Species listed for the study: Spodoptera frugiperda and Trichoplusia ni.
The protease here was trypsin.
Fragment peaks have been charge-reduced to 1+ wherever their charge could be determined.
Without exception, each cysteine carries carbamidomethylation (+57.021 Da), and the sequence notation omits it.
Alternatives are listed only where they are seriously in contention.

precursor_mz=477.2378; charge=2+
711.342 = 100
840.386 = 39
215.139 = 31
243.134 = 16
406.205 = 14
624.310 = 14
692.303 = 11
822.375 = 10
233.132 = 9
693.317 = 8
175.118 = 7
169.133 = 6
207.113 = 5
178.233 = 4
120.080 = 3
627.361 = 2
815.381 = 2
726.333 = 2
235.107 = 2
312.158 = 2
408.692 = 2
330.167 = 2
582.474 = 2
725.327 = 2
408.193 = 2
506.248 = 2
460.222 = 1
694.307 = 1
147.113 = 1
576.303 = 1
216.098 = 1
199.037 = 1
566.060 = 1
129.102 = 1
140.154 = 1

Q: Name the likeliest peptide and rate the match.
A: IESFAGSSR
Estimated confidence: 98%

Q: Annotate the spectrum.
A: imm(F) (120.080); y1 (175.118); int(SF-CO) (207.113); a2 (215.139); int(AGS) (216.098); int(SF) (235.107); b2 (243.134); b3-H2O (312.158); b3 (330.167); y4 (406.205); y6 (624.310); y7 (711.342); y8-H2O (822.375); y8 (840.386)

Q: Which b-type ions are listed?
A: b2 and b3.

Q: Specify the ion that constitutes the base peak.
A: m/z 711.342, ion y7, the last 7 residues (SFAGSSR), charge 1+.

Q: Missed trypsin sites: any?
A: Zero missed sites.

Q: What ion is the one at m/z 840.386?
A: That peak, m/z 840.386, is y8: the last 8 residues (ESFAGSSR), charge 1+.